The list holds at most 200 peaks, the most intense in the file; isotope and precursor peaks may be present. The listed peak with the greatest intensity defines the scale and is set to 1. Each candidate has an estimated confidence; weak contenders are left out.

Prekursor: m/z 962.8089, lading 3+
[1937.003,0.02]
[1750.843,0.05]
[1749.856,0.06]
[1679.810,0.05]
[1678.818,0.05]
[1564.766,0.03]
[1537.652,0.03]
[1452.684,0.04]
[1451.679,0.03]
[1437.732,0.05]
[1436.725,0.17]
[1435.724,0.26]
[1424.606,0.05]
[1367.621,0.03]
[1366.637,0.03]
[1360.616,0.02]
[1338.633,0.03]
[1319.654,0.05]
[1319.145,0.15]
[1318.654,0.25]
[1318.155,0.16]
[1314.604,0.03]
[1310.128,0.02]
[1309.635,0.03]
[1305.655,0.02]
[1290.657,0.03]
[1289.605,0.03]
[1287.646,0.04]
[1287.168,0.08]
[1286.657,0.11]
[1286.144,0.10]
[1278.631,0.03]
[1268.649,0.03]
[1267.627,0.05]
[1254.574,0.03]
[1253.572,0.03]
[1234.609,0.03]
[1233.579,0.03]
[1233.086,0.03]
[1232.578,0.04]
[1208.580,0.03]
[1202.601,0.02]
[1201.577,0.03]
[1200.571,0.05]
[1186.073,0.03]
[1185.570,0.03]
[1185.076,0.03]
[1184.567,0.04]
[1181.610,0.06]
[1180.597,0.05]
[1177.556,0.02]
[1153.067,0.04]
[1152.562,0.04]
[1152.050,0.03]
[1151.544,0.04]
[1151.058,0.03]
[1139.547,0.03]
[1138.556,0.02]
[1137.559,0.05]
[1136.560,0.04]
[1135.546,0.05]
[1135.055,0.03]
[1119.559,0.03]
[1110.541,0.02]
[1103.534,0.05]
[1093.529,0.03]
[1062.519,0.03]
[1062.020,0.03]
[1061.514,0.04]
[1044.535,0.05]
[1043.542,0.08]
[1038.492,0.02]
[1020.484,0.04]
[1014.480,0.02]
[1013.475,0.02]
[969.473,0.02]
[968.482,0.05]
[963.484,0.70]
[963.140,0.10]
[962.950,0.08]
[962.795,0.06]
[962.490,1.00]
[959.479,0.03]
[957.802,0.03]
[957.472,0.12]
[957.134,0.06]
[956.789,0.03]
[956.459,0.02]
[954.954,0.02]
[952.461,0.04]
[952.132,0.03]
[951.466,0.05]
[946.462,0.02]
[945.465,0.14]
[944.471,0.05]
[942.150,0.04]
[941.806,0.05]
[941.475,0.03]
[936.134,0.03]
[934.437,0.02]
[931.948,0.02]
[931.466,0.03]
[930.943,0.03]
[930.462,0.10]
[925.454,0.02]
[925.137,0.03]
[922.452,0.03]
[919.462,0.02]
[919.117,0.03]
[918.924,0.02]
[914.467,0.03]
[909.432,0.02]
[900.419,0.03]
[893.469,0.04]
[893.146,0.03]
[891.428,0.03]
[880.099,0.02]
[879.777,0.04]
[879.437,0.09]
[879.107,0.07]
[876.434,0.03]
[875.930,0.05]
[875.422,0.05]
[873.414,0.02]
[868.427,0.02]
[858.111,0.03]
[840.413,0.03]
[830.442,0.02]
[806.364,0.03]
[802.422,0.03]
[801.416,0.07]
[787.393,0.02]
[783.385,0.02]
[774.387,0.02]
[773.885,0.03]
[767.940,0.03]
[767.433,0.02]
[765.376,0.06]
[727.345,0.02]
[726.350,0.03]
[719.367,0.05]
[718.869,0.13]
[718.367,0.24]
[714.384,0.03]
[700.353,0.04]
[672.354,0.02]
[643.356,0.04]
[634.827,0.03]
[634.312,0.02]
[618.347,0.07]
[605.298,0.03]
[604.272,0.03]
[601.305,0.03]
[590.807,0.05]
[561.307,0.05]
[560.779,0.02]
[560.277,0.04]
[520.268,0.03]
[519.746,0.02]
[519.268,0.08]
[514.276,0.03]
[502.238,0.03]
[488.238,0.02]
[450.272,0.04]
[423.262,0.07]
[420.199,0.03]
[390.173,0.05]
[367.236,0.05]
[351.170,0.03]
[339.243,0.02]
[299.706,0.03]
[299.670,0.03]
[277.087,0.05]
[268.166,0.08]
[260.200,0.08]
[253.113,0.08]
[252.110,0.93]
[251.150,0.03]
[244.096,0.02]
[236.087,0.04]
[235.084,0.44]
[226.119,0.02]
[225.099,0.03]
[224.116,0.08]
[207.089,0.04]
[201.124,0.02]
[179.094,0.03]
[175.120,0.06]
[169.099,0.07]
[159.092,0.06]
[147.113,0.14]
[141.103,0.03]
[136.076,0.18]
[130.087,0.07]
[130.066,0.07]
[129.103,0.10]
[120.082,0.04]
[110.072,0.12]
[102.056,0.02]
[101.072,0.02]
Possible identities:
1) NHPAVVM[Oxidation]WSVANEPASHLESAGYYLK, almost certain
Modifications: oxidation on M7; Error: +8.4 ppm; Explained intensity: 60%; Cleavages seen: 22 of 25; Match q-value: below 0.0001; Protein: Beta-glucuronidase (GUSB, P08236); Protein positions: 439-464; Species: Homo sapiens
Fragment matches: 102.056: imm. E, 110.072: imm. H, 129.103: y_1-H2O, 130.087: y_1-NH3, 136.076: imm. Y, 141.103: int. PA-CO, 147.113: y_1, 159.092: imm. W, 169.099: int. PA, 207.089: int. SH-H2O, 224.116: a_2, 225.099: int. SH, 235.084: b_2-NH3, 236.087: b_2-NH3 isotope, 244.096: int. NE, 251.150: int. HL, 252.110: b_2, 253.113: b_2 isotope, 260.200: y_2, 268.166: int. PAV, 367.236: int. PAVV, 420.199: b_4, 423.262: y_3, 502.238: b_5-NH3, 519.268: b_5, 519.746: b_9++, 520.268: b_5 isotope, 560.277: b_10-H2O++, 560.779: b_10-H2O++ isotope, 590.807: y_10++, 601.305: b_6-NH3, 618.347: b_6, 634.312: y_11++, 643.356: y_5, 700.353: int. PAVVM[Oxidation]W, 714.384: y_6, 718.367: y_13++, 718.869: y_13++ isotope, 719.367: y_13++ 2nd isotope, 726.350: b_13++, 765.376: b_7, 773.885: y_14-H2O++, 774.387: y_14-H2O++ isotope, 801.416: y_7, 802.422: y_7 isotope, 875.422: y_16++, 875.930: y_16++ isotope, 876.434: y_16++ 2nd isotope, 879.107: y_24+++, 879.437: y_24+++ isotope, 879.777: y_24+++ 2nd isotope, 930.462: y_8, 931.466: y_8 isotope, 934.437: b_8-NH3, 941.475: parent-CH4SO+++, 941.806: parent-CH4SO+++ isotope, 951.466: b_8, 957.134: parent-NH3+++, 957.472: parent-NH3+++ isotope, 957.802: parent-NH3+++ 2nd isotope, 959.479: y_18-H2O++, 968.482: y_18++, 1020.484: b_9-H2O, 1038.492: b_9, 1043.542: y_9, 1061.514: y_19++, 1062.020: y_19++ isotope, 1062.519: y_19++ 2nd isotope, 1119.559: b_10-H2O, 1135.055: y_20++, 1137.559: b_10, 1138.556: b_10 isotope, 1151.058: b_22++, 1180.597: y_10, 1181.610: y_10 isotope, 1184.567: y_21++, 1185.076: y_21++ isotope, 1185.570: y_21++ 2nd isotope, 1186.073: y_21++ 3rd isotope, 1208.580: b_11, 1232.578: b_23++, 1233.086: b_23++ isotope, 1233.579: b_23++ 2nd isotope, 1267.627: y_11, 1286.144: y_24-CH4SO++, 1286.657: y_24-CH4SO++ isotope, 1287.168: y_24-CH4SO++ 2nd isotope, 1309.635: y_24-NH3++, 1310.128: y_24-NH3++ isotope, 1318.155: y_24++, 1318.654: y_24++ isotope, 1319.145: y_24++ 2nd isotope, 1319.654: y_24++ 3rd isotope, 1435.724: y_13, 1436.725: y_13 isotope, 1437.732: y_13 2nd isotope, 1451.679: b_13, 1452.684: b_13 isotope, 1564.766: y_14, 1678.818: y_15, 1679.810: y_15 isotope, 1749.856: y_16

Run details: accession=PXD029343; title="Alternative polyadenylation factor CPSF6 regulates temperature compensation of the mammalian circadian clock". The biological source of the sample is Homo sapiens. The sample: strain: U-2 OS; material: cells. Protease: trypsin. Data were collected with HCD fragmentation on Q Exactive HF.